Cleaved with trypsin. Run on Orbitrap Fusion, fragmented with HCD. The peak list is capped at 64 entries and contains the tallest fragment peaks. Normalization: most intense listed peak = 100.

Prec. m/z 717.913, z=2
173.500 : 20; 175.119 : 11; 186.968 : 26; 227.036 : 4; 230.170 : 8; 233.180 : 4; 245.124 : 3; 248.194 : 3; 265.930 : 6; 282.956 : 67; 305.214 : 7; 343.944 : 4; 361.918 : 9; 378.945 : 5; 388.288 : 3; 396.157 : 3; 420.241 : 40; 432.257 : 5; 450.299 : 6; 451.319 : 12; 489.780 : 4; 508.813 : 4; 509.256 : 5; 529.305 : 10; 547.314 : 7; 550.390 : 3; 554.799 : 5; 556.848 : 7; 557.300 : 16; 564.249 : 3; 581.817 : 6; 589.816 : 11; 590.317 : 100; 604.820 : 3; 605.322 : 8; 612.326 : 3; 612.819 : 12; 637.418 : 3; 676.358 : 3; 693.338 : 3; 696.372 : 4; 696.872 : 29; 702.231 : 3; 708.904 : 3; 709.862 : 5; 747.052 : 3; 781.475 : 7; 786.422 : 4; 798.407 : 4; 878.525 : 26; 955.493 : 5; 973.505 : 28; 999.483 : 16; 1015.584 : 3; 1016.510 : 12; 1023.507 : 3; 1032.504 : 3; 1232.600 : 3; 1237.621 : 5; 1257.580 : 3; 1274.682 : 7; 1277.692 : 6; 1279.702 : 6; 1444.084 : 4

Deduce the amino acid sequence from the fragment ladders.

Precursor m/z 717.913, charge 2+, neutral mass 1433.811 Da.

y series read C-terminus first; origin at water plus a proton (19.018):
y1 451.319: +432.301 = K(+304.21)
y2 550.390: +99.071 = V
y3 637.418: +87.028 = S
y5 781.475: +144.057 = possibly G + S (order not shown)
y6 878.525: +97.050 = P
y7 1015.584: +137.059 = H
Last y -> MH+ (whole peptide): 419.23 = D with the terminal +304.21

Stepping through the b ions from the N-terminus, beginning from a proton (1.007):
b1 420.241: +419.234 = D with the terminal +304.21
b2 557.300: +137.059 = H
b? 798.407: +241.107 = residues left unassigned
Final b -> MH+ less water: 618.40 = possibly K(+304.21) + W (order not shown)

Together the steps give [TMTpro]-DHP[144.057 Da]SVK[TMTpro], with each open stretch written as its mass.

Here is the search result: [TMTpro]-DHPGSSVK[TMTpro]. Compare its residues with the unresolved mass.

GS accounts for the 144.057 gap (calc. 144.053).
Calculated mass 1433.812 Da; observed 1433.811 Da.

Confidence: very strong, 98%
Labelled peaks: y(1) 451.319, y(2) 550.390, y(3) 637.418, y(5) 781.475, y(6) 878.525, y(7) 1015.584, b(1) 420.241, b(2) 557.300, b(5) 798.407, a(2) 529.305, p-18^2 708.904, tag ion 305.214